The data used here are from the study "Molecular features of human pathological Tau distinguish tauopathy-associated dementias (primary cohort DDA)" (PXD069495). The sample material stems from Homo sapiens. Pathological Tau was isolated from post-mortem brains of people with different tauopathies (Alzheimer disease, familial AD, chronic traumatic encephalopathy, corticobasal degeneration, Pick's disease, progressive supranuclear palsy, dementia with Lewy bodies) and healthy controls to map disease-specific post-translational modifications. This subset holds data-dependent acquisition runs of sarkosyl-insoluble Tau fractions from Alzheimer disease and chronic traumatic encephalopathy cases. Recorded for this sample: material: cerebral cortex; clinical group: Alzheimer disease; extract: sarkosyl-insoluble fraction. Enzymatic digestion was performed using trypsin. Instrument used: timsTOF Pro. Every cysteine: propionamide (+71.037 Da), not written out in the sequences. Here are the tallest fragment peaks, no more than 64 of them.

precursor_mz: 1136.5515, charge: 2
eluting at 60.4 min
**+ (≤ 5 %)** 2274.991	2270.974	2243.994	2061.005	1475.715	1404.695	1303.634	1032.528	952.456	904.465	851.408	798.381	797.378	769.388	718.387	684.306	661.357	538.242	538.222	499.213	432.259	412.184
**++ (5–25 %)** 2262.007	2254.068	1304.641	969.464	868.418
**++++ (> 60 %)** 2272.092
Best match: NPAESGQLATPSSGAWGSAASLGR
Confidence: 99%
Next best: -
Modified residues: none | Error: +0.2 ppm | Explained intensity: 80% | Backbone bonds with an ion: 12 of 23 | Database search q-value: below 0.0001 | Taxon: Homo sapiens | Observed mass: 2271.088 Da
Fragment annotation: parent = 2272.09 | b(10) = 969.46 | b(9) = 868.42 | y(4) = 432.26 | y(14) = 1303.63 | b(5) = 499.21 | y(15) = 1404.70 | b(8) = 797.38 | b(7) = 684.31 | y(9) = 904.47 | y(22) = 2061.01 | y(16) = 1475.72 | b(4) = 412.18 | y(7) = 661.36 | y(11) = 1032.53 | b(6)-H2O = 538.22 | y(8) = 718.39 | b(10)-NH3 = 952.46 | a(8) = 769.39